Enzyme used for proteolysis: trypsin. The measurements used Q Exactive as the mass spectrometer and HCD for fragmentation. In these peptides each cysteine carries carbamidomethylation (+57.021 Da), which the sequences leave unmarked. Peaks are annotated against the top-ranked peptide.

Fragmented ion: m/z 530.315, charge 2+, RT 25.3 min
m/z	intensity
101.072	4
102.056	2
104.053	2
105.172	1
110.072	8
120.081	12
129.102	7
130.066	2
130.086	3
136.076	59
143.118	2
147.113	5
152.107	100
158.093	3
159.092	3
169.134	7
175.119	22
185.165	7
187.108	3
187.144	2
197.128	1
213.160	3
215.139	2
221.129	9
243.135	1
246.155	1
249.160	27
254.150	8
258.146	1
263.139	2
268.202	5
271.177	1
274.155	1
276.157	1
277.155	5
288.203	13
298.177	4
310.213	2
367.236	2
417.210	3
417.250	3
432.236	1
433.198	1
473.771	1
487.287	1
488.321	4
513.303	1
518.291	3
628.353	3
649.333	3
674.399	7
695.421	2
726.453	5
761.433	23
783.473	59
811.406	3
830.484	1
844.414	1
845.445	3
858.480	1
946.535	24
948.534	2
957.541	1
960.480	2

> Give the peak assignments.
175.119 y1 | 288.203 y2 | 417.250 y3 | 726.453 y5 | 783.473 y6 | 946.535 y7 | 473.771 y7^2 | 277.155 b2 | 158.093 y1-17 | 271.177 y2-17 | 513.303 y4-17 | 249.160 a2 | 215.139 int(LE-28) | 243.135 int(LE) | 254.150 int(GK(cr)) | 310.213 int(K(cr)L) | 367.236 int(GK(cr)L) | 102.056 Imm-E | 136.076 Imm-Y

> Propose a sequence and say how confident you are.
1) IYGK(cr)LELR - highly likely

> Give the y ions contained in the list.
y1, y2, y3, y5, y6 and y7.

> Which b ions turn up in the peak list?
b2.

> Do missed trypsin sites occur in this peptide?
No missed sites.